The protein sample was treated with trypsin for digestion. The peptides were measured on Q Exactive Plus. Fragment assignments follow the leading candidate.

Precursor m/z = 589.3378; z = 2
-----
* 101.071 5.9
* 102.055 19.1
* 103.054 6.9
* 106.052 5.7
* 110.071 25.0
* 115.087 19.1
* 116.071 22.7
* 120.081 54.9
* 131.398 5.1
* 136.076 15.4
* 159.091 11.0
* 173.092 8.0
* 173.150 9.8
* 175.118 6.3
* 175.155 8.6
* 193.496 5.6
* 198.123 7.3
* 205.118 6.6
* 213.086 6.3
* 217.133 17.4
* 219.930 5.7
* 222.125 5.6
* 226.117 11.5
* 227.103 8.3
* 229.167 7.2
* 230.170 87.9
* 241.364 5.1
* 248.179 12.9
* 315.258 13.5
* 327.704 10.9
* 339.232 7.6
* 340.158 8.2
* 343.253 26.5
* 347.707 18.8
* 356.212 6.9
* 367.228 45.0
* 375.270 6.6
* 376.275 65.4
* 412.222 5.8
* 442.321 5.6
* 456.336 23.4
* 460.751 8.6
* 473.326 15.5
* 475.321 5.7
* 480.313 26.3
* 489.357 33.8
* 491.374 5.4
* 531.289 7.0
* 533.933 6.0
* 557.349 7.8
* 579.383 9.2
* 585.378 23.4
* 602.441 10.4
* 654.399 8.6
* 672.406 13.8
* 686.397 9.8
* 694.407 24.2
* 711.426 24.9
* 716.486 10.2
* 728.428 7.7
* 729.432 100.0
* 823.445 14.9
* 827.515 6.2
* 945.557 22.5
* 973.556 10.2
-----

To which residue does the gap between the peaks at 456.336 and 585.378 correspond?
The gap comes to 129.042. The residue that fits is glutamate (E), residue mass 129.043.

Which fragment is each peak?
106.052 → y_1 +S
205.118 → y_2 +V
343.253 → b_1 +(tmt)-I
456.336 → b_2 +L
585.378 → b_3 +E
672.406 → b_4 +S
729.432 → b_5 +G
973.556 → b_7 +PF
654.399 → b_4-H2O
711.426 → b_5-H2O
315.258 → a_1
945.557 → a_7
102.055 → imm E
120.081 → imm F
230.170 → whole tag

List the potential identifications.
(tmt)-ILESGPFVS
Reliability: 99%

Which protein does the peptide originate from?
Serotransferrin (TF, Q29443), residues 48 to 56.

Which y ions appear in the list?
y1 and y2.

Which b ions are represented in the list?
b1, b2, b3, b4, b5 and b7.

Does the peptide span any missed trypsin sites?
No missed sites.